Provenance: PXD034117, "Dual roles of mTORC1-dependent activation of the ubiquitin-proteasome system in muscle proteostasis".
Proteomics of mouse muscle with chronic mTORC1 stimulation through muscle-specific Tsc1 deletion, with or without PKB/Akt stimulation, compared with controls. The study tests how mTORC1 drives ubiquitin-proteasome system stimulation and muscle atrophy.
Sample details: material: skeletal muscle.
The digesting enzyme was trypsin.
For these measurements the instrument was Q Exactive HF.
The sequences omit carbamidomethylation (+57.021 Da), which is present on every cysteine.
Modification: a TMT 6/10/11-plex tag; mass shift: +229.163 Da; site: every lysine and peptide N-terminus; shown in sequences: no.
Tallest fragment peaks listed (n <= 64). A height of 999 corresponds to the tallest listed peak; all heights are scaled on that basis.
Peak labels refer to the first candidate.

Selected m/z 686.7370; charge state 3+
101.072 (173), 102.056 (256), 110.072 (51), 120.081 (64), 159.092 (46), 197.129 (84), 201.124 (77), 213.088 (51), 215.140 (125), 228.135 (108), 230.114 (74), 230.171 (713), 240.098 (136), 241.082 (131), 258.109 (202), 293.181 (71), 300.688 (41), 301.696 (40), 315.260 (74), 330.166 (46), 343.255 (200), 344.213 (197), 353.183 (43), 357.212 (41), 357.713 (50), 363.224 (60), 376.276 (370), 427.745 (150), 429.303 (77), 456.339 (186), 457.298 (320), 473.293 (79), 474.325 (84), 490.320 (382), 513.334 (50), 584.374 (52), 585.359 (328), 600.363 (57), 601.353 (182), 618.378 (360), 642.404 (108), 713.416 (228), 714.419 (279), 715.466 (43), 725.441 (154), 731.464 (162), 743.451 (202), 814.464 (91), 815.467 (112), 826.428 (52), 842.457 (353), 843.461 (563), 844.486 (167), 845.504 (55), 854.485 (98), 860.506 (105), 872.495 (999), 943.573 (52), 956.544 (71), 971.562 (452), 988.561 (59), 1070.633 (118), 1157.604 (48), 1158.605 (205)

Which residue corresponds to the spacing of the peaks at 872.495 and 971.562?
Difference 99.067, in line with valine (V) (residue mass 99.068).

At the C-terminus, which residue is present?
K, lysine.

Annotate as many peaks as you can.
y1 +K 376.276
y2 +N 490.320
y3 +Q 618.378
y4 +I 731.464
y5 +E 860.506
y6 +Q 988.561
b1 +I 343.255
b2 +I 456.339
b4 +EG 642.404
b5 +T 743.451
b6 +E 872.495
b7 +V 971.562
b8 +V 1070.633
y2-NH3 473.293
y3-NH3 601.353
b5-H2O 725.441
b6-H2O 854.485
a1 315.260
a7 943.573
int. VQ 228.135
int. QE-CO 230.114
int. QE-H2O 240.098
int. QE 258.109
int. TEV 330.166
immonium Q 101.072
immonium E 102.056
whole tag 230.171

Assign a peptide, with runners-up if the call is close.
IIEGTEVVQEIQNK
Chance of being right: 99%

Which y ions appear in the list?
y1, y2, y3, y4, y5 and y6.

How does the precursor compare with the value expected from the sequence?
+5.7 ppm, based on a calculated m/z of 686.7331.

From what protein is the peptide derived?
Phosphoinositide 3-kinase regulatory subunit 4 (Pik3r4, Q8VD65), residues 1294 to 1307.

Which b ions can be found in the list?
b1, b2, b4, b5, b6, b7 and b8.